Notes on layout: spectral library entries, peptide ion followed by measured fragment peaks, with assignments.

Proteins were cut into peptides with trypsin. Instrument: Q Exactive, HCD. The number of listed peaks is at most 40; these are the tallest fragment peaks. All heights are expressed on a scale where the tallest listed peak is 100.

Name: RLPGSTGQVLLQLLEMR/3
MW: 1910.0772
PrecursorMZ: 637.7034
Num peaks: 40
136.075 27
157.133 45
175.118 58 y1
185.128 52
199.107 21
199.180 36 internal LL-CO
227.102 93
227.174 31 internal LL
242.149 22 internal LQ
253.190 17
270.192 22 b2
298.212 88
306.158 57 y2
327.128 32
333.187 26
340.186 52
383.300 19
399.217 15 b8 2+
411.295 54
435.200 43 y3
446.270 37
448.749 37 b9 2+
505.291 21 b10 2+
524.379 15
524.772 19
548.284 58 y4
609.333 98
661.368 60 y5
669.366 15 b7
772.403 19 y6-NH3
789.426 80 y6
797.423 91 b8
836.458 23
868.495 32 a9
896.491 71 b9
902.509 76 y7
981.579 15 a10
1009.576 42 b10
1015.593 41 y8
1048.538 100
ID confidence: 90%

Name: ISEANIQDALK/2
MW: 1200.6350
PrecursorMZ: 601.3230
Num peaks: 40
84.045 10 E-H2O immonium
84.081 8 K-NH3 immonium
86.097 100 L/I immonium
101.071 7 Q immonium
102.055 14 E immonium
110.072 15
115.087 8
120.081 11
129.102 17 y1-H2O
133.043 7
136.075 11
143.118 11
147.076 6
147.113 7 y1
157.133 9
158.092 14 internal AN-CO
171.112 7
173.128 43 a2
175.119 14
183.113 10 b2-H2O
185.165 7
186.087 7 internal AN
201.123 18 b2
242.150 10 internal IQ
299.170 7 internal ANI
312.156 7 b3-H2O
447.230 16
560.278 7
562.257 12
574.321 8 y5
633.297 19
704.333 15
739.361 7 b7-NH3
775.368 17
801.447 7 y7
872.484 9 y8
929.471 7
959.511 8
1000.434 8
1088.559 9 y10
ID confidence: 99%

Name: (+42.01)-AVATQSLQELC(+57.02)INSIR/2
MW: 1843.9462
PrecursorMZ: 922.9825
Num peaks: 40
175.118 66 y1
213.123 82 b2
239.113 44
240.096 59
257.124 43
277.117 51
284.160 93 b3
311.170 27
338.181 24
339.163 67
367.197 50 b4-H2O
375.234 38 y3
385.207 62 b4
486.235 22
489.277 74 y4
495.255 23 b5-H2O
582.286 55 b6-H2O
600.297 29 b6
602.361 34 y5
695.370 30 b7-H2O
762.390 89 y6
875.474 58 y7
916.449 31
970.482 31 b9
1001.007 46
1001.507 76
1004.516 65 y8
1035.564 30
1067.026 22
1132.574 100 y9
1164.604 24
1165.609 27
1205.582 25
1245.658 48 y10
1301.664 31
1302.666 39
1332.690 85 y11
1432.703 23
1433.707 38
1460.748 28 y12
ID confidence: 99%

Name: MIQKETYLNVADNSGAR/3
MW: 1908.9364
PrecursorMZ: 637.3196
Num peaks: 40
101.071 26 Q immonium
104.053 16 M immonium
129.102 30
136.076 49 Y immonium
143.081 11
159.091 15
172.115 15
175.119 40 y1
185.165 30
186.123 14
195.075 12
213.159 17
215.139 12
217.136 77 a2
228.133 11 internal LN
244.165 19
245.131 16 b2
259.074 28
330.146 13
340.160 13
358.142 27
412.727 22
414.272 11
429.177 13
504.252 44 y5
588.308 35
596.824 22
619.278 55 y6
628.823 34
690.315 100 y7
701.393 30
789.382 22 y8
824.449 17
829.451 22
877.443 11
894.438 14 b7
900.486 24
903.424 20 y9
999.554 18
1060.565 13
ID confidence: 99%